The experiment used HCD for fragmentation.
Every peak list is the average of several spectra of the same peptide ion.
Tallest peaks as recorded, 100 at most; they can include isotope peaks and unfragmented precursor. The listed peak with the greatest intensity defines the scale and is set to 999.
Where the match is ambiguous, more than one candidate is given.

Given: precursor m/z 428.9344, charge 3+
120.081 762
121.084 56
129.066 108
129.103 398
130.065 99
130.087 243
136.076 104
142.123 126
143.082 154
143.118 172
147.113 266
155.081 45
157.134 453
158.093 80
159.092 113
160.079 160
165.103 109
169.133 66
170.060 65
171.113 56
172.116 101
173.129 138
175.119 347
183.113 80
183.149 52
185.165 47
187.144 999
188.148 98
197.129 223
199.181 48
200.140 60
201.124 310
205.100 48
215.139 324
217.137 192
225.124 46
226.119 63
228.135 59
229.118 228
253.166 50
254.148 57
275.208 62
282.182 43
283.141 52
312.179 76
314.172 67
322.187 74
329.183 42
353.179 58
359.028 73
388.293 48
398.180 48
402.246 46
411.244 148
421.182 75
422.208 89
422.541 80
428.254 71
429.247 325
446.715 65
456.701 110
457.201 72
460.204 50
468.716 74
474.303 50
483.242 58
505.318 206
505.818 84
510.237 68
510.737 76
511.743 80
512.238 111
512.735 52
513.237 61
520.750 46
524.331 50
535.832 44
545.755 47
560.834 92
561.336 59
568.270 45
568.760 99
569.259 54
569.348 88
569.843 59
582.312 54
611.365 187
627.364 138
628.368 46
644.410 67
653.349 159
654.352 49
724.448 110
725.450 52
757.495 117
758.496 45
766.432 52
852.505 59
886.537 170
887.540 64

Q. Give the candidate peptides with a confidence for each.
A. TIALEIQQLKK 90% or TIALELQQLKK 5%

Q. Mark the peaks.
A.
129.103  y1-H2O
130.087  y1-NH3
147.113  y1
187.144  a2
188.148  a2 iso1
197.129  b2-H2O
215.139  b2
275.208  y2
314.172  int. ALE
388.293  y3
535.832  y9++
569.843  b10++
644.410  y5
757.495  y6
758.496  y6 iso1
886.537  y7
887.540  y7 iso1

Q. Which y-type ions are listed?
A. y1, y2, y3, y5, y6, y7 and y9.

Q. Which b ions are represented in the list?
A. b2 and b10.

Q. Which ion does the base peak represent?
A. The ion at m/z 187.144 is a2, corresponding to the first 2 residues (TI), charge 1+, minus CO.

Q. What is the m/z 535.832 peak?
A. The peak at m/z 535.832 comes from y9++, that is, the last 9 residues (ALEIQQLKK), charge 2+.